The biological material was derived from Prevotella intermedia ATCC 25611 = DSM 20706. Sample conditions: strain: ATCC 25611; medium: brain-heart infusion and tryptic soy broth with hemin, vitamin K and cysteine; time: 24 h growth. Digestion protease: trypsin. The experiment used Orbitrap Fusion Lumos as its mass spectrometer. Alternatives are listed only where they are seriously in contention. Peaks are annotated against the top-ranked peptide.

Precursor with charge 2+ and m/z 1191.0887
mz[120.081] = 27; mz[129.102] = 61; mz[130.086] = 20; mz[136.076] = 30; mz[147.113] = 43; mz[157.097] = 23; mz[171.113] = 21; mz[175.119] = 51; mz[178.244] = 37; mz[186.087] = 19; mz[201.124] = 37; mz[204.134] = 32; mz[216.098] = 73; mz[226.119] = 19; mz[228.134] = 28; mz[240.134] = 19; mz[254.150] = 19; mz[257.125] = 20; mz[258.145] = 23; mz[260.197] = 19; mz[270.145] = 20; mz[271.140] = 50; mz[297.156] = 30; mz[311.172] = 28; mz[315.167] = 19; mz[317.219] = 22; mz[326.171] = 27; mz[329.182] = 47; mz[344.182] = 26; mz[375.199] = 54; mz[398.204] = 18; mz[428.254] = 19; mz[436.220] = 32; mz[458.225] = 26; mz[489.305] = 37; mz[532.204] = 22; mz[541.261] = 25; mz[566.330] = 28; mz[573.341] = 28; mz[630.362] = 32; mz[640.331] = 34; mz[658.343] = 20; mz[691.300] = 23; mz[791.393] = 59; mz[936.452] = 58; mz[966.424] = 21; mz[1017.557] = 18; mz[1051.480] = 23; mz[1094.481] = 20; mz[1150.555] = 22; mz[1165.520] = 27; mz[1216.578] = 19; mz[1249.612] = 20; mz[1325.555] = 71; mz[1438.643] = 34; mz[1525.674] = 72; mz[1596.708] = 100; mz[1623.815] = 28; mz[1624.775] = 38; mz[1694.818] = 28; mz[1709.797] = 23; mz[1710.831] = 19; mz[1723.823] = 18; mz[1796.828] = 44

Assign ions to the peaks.
147.113 y_1, 204.134 y_2, 317.219 y_3, 489.305 y_5, 1017.557 y_10, 1624.775 y_15, 1723.823 y_16, 216.098 b_2, 329.182 b_3, 458.225 b_4, 658.343 b_6, 129.102 y_1-H2O, 130.086 y_1-NH3, 311.172 b_3-H2O, 541.261 b_5-H2O, 640.331 b_6-H2O, 326.171 IET-H2O internal, 344.182 IET internal, 120.081 imm F

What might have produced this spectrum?
SQIETVVAC(+57.02)FNDADTQIATLGK
Match probability: 99%
Another precursor seems to contribute: GVNLSLSIASIC(+57.02)AQQFSNDAER/2 at m/z 1190.58, with 157.097 b_2, 175.119 y_1, 271.140 b_3, 375.199 y_3, 691.300 y_6, 966.424 y_8, 1094.481 y_9, 1165.520 y_10, 1325.555 y_11, 1438.643 y_12, 1525.674 y_13, 1596.708 y_14, 1709.797 y_15, 1796.828 y_16